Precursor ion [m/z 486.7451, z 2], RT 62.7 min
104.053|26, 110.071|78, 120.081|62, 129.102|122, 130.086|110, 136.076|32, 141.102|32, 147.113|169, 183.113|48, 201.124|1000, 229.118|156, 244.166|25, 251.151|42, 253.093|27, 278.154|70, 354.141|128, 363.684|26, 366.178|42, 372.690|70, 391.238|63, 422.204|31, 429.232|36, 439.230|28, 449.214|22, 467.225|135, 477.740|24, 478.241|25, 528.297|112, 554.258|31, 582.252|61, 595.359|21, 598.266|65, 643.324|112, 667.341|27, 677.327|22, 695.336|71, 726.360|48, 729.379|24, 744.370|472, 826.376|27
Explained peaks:
m/z 147.113: y1
m/z 278.154: y2
m/z 391.238: y3
m/z 528.297: y4
m/z 643.324: y5
m/z 744.370: y6
m/z 372.690: y6++
m/z 429.232: y7++
m/z 229.118: b2
m/z 582.252: b5
m/z 695.336: b6
m/z 826.376: b7
m/z 129.102: y1-H2O
m/z 130.086: y1-NH3
m/z 726.360: y6-H2O
m/z 363.684: y6-H2O++
m/z 677.327: b6-H2O
m/z 201.124: a2
m/z 554.258: a5
m/z 667.341: a6
m/z 477.740: precursor-H2O++
m/z 251.151: int HL
m/z 253.093: int DH
m/z 354.141: int TDH
m/z 366.178: int DHL
m/z 467.225: int LTDH
m/z 104.053: immonium M
m/z 110.071: immonium H
m/z 478.241: precursor-H2O++ M+1
Peptide call: DLTDHLMK
Confidence: 99%
PTMs: none
Molecular formula: C41H69N11O14S
Precursor error: +1.1 ppm
Backbone bonds with an ion: 7 of 7
Neutral mass: 971.476 Da

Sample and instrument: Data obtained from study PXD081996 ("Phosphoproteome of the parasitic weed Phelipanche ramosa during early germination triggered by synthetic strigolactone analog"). The study examines protein phosphorylation changes in conditioned seeds of the root parasitic weed branched broomrape during early germination induced by the synthetic strigolactone analog rac-GR24. Conditioned seeds were treated with GR24 or water for 30 min and 6 h, and peptides before and after phosphopeptide enrichment were profiled. Only one run is deposited here. Phenol protein extraction with phosphatase inhibitors, SP3 trypsin digestion, TiO2 phosphopeptide enrichment; nanoLC (PepMap Neo C18, 120 min gradient) on Orbitrap Exploris 240, data-dependent HCD, label-free. Sample conditions: organism: Phelipanche ramosa; material: seeds. Digestion was done with trypsin. Spectra from Orbitrap Exploris 240, fragmentation method HCD.